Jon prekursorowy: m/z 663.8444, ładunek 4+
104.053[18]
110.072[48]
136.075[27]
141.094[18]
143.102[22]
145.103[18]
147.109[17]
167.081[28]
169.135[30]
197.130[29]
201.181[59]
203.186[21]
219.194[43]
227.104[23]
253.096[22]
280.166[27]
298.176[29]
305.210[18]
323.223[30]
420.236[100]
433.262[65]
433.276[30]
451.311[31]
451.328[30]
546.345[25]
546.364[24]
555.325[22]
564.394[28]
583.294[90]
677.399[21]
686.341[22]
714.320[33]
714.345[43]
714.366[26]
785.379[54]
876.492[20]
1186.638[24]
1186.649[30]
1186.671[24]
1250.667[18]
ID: [iTRAQ8plex]-DYMAPSTPVTVPWSHDLK[iTRAQ8plex]
Est. probability: 0.90
Molecular formula: C107[13C]14H186N28[15N]2O34S | Calculated mass: 2651.3879 Da | Bond coverage: 7 of 17 | Protein: Inosine-5'-monophosphate dehydrogenase (Ahy_B06g085595, A0A444YV35) | Taxon: Arachis hypogaea | Observed mass: 2651.348 Da
Matched peaks:
y1: 451.311
y2: 564.394
y7: 1186.649
b1: 420.236
b2: 583.294
b3: 714.345
b4: 785.379
a3: 686.341
int TPV-H2O: 280.166
int TPV: 298.176
imm. M: 104.053
imm. H: 110.072
imm. Y: 136.075
cleaved tag: 305.210

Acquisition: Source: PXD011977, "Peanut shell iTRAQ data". Species of origin: Arachis hypogaea. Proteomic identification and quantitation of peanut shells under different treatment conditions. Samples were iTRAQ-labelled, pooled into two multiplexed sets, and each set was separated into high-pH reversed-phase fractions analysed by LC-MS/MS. The sample: run type: fraction series; material: shell; extract: high-pH reversed-phase peptide fraction; itraq channels: mixed treatment conditions. Proteins were proteolysed with trypsin. The instrument used was TripleTOF 5600.